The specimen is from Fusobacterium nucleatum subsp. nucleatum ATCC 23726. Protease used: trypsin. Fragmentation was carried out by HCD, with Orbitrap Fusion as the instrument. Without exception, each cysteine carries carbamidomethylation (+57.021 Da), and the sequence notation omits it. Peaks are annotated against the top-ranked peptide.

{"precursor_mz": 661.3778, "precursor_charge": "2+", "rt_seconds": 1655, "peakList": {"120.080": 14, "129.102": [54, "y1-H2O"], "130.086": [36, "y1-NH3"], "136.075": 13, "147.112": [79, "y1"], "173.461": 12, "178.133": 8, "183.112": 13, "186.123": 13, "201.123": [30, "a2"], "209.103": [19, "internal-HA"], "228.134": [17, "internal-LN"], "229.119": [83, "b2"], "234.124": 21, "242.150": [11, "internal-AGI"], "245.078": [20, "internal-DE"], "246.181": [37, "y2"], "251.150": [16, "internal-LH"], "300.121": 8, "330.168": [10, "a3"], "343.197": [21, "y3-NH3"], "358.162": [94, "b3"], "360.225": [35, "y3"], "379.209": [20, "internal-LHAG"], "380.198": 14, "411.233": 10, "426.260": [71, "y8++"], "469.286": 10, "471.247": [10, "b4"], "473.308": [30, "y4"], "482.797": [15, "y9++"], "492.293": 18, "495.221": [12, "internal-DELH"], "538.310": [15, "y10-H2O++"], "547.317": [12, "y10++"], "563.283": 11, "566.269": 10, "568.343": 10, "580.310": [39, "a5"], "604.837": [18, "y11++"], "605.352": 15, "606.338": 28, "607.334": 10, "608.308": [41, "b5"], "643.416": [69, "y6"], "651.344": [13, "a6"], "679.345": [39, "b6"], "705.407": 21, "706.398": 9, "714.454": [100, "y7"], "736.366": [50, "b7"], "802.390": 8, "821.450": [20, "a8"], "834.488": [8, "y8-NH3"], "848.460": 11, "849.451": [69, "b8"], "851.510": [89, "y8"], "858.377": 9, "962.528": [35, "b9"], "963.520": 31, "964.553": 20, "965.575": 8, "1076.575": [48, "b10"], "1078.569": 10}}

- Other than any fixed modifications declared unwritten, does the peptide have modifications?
  No reportable modification.

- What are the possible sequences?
  * LDELHAGILNVK | 99%

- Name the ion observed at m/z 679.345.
  The ion at m/z 679.345 is b6, corresponding to the first 6 residues (LDELHA), charge 1+.